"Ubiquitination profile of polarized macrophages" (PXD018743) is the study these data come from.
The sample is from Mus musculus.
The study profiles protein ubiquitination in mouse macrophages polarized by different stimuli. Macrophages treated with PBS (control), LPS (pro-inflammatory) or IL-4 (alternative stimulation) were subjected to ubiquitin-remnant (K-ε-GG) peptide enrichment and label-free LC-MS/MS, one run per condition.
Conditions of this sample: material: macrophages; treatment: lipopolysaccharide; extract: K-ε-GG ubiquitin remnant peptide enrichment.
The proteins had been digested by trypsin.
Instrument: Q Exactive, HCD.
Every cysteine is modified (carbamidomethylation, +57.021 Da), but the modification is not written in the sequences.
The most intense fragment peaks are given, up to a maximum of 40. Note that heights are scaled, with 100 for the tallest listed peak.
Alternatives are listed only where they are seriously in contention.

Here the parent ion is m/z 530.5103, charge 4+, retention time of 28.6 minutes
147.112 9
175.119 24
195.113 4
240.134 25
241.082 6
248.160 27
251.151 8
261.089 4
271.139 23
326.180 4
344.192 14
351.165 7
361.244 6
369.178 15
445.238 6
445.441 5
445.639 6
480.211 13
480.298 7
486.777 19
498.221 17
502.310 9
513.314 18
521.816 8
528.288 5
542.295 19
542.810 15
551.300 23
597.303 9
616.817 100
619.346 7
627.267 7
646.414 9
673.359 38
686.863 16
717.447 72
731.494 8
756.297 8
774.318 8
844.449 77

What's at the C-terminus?
K (lysine).

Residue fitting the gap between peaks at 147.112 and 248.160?
The peaks are 101.048 apart, matching threonine (T) with residue mass 101.048.

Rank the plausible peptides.
EKEEEELMEKPQK[GG]ETK
Conf.: good, 95%

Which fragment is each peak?
| m/z | ion |
|---|---|
| 147.112 | y_1+ |
| 240.134 | b_2-H2O+ |
| 248.160 | y_2+ |
| 261.089 | int(ME) |
| 369.178 | b_3-H2O+ |
| 486.777 | y_7++ |
| 498.221 | b_4-H2O+ |
| 542.295 | y_8-H2O++ |
| 551.300 | y_8++ |
| 616.817 | y_9++ |
| 619.346 | y_4+ |
| 627.267 | b_5-H2O+ |
| 673.359 | y_10++ |
| 756.297 | b_6-H2O+ |
| 774.318 | b_6+ |
| 844.449 | y_6+ |